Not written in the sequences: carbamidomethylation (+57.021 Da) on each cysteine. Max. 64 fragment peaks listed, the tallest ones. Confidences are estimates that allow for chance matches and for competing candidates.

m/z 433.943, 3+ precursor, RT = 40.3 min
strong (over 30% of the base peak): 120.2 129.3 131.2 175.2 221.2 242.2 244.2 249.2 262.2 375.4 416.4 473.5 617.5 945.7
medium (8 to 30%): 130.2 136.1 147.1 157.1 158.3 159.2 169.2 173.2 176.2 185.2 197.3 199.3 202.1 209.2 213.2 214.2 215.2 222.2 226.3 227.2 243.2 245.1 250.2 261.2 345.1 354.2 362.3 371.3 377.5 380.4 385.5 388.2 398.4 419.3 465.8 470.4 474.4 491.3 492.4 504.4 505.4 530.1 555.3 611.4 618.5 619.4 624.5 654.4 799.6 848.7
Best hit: IQIPAGKKVAFK
Confidence: fairly high
Not ruled out: none found
Modifications: none
Calculated monoisotopic mass: 1298.8074 Da
Source protein: DNA-binding protein HU (hup, Q9RZ89)
Position in protein: 102-113
Organism: Deinococcus radiodurans
Observed mass: 1298.807 Da
Fragment matches:
- 120.2: imm(F)
- 129.3: y1-H2O
- 147.1: y1
- 214.2: a2
- 242.2: b2
- 473.5: y9++
- 505.4: b5-H2O
- 530.1: y10++
- 848.7: y8
- 945.7: y9

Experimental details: Protein digestion was performed with trypsin. Fragmentation | HCD. Expect fragment mass errors of up to 0.5 m/z.